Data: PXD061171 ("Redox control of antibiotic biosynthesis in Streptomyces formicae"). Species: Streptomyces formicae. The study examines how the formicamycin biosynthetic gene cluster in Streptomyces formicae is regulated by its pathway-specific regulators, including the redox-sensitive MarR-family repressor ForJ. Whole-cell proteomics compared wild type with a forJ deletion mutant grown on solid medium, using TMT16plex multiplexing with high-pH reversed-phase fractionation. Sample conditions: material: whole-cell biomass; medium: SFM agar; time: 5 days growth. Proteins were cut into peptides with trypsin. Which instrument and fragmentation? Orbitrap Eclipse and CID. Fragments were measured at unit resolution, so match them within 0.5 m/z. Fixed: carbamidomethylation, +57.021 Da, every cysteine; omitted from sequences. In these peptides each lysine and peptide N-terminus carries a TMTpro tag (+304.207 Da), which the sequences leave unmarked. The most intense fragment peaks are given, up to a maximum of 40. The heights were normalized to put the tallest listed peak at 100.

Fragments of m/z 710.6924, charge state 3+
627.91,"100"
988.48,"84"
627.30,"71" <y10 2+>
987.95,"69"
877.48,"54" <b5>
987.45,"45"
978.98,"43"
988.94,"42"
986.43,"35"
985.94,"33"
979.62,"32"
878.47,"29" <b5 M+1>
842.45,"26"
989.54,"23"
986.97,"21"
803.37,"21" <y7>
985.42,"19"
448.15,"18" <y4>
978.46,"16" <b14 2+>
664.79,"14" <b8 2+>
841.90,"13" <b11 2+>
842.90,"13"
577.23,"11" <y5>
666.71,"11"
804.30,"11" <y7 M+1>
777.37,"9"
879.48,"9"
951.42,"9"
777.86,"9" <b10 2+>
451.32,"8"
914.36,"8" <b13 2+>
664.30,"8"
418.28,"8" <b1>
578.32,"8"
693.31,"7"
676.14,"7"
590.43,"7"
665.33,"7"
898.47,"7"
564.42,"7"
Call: LCLADFFRPEESGER
P(correct): 0.99
Modifications: only the fixed ones | Molecular formula: C87[13C]7H145N23[15N]2O29S | Calculated monoisotopic mass: 2129.0536 Da | Error: +0.8 ppm | Matched intensity: 29% | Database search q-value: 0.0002 | Protein match: Methionine synthase (KY5_1460c, A0A291Q4M2) | Residues: 1037-1051 | Taxon: Streptomyces formicae | Measured neutral mass: 2129.055 Da